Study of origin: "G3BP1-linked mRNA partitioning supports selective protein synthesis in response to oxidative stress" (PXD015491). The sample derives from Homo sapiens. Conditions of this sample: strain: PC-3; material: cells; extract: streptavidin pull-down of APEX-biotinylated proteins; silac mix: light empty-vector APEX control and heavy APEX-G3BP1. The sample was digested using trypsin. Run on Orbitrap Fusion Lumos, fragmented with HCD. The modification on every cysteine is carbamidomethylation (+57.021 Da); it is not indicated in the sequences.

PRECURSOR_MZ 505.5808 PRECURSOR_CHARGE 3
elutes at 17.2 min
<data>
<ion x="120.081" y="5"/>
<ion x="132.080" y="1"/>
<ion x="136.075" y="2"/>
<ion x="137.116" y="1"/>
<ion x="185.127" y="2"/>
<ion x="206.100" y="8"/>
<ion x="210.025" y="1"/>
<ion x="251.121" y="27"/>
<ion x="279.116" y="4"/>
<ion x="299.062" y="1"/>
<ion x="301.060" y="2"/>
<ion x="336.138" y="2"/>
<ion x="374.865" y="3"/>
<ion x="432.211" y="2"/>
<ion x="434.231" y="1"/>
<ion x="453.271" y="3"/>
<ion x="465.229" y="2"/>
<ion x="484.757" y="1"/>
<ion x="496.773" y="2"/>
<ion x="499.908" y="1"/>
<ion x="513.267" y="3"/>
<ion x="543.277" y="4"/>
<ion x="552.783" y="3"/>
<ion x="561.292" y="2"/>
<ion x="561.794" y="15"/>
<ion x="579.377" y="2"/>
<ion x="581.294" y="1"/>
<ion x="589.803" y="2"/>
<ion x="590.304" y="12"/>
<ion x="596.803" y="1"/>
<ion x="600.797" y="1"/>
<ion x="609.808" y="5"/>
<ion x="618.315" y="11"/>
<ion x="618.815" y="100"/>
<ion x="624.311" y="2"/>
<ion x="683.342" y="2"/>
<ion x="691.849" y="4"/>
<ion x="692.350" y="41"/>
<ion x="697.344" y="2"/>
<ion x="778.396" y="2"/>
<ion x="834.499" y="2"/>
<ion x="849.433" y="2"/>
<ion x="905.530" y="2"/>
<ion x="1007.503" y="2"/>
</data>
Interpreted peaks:
185.13  y1
543.28  y5
434.23  y8^2+
484.76  y9^2+
513.27  y10^2+
561.79  y11^2+
590.30  y12^2+
618.82  y13^2+
692.35  y14^2+
279.12  b2
336.14  b3
552.78  y11-H2O^2+
581.29  y12-H2O^2+
609.81  y13-H2O^2+
683.34  y14-H2O^2+
251.12  a2
499.91  prec-NH3^3+
120.08  imm. F
Matches:
#1 MFGGPGTASR[Label:13C(6)15N(4)]PSSSR[Label:13C(6)15N(4)] [confident]
Mods: a heavy SILAC label on R10 and a heavy SILAC label on R15; Elemental formula: C49[13C]12H99N13[15N]8O21S; Theoretical neutral mass: 1513.7210 Da; Mass error: -0.3 ppm; Intensity explained: 78%; Bond coverage: 9 of 14; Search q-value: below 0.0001; From protein: Vimentin (VIM, P08670); Residues whose order the peaks leave open: A8-R10, P11-S14